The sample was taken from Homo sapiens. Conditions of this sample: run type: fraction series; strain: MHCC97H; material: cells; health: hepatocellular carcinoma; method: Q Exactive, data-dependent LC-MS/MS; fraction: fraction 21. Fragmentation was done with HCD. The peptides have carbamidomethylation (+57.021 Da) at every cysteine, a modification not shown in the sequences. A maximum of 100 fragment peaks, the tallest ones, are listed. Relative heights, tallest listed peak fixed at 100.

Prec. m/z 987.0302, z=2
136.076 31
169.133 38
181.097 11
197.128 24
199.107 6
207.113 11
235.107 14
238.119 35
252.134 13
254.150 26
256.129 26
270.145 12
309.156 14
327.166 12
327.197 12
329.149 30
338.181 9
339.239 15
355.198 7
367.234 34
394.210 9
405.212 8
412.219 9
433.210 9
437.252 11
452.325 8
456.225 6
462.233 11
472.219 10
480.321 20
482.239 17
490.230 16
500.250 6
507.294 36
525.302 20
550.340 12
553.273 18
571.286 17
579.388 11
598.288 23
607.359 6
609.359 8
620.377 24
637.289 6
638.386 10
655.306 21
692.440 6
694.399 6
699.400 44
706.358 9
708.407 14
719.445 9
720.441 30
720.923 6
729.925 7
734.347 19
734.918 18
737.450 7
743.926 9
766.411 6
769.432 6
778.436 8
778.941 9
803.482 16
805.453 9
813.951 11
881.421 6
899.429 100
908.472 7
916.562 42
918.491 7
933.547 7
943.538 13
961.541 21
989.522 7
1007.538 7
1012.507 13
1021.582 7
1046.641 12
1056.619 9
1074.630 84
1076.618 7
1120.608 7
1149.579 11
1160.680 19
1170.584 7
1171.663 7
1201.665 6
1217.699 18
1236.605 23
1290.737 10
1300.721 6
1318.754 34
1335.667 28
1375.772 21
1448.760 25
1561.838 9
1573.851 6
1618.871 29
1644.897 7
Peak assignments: 136.08 = Y immonium; 169.13 = internal PV-CO; 181.10 = internal TP-H2O; 197.13 = internal PV; 199.11 = internal TP; 207.11 = internal AY-CO; 235.11 = internal AY; 238.12 = b3-H2O; 252.13 = internal PTA-H2O; 254.15 = internal PVG; 256.13 = b3; 270.15 = internal PTA; 327.17 = internal GPTA; 329.15 = y2; 338.18 = internal SHL; 355.20 = b4; 367.23 = internal PVGL; 394.21 = b5-H2O; 412.22 = b5; 433.21 = internal PTAY; 437.25 = internal IVSH; 480.32 = internal PVGLI; 500.25 = internal PFGPT; 507.29 = b6-H2O; 525.30 = b6; 571.29 = internal PFGPTA; 579.39 = internal PVGLIV; 598.29 = y5; 620.38 = b7-H2O; 637.29 = y6-H2O; 638.39 = b7; 655.31 = y6; 719.45 = b8-H2O; 737.45 = b8; 778.44 = b16-H2O 2+; 778.94 = b16-H2O 2+ M+1; 813.95 = b17-H2O 2+; 881.42 = y8-H2O; 899.43 = y8; 933.55 = a10; 943.54 = b10-H2O; 961.54 = b10; 1012.51 = y9; 1046.64 = a11; 1056.62 = b11-H2O; 1074.63 = b11; 1149.58 = y10; 1236.61 = y11; 1300.72 = b13-H2O; 1318.75 = b13; 1335.67 = y12; 1375.77 = b14; 1448.76 = y13; 1561.84 = y14; 1573.85 = b16; 1618.87 = y15; 1644.90 = b17
Proposed peptides:
#1 GTPVGLIVSHLPFGPTAYF - 0.99
Elemental formula: C96H141N21O24 | Calculated mass: 1972.0458 Da | Precursor mass error: +0.0 ppm | Matched intensity: 67% | Backbone bonds with an ion: 13 of 18 | From protein: U3 small nucleolar ribonucleoprotein protein IMP4 (IMP4, Q96G21) | Protein's organism: Homo sapiens | Observed mass: 1972.046 Da | Residues the ladder does not order: G1-P3, P12-F13, P15-T16, Y18-F19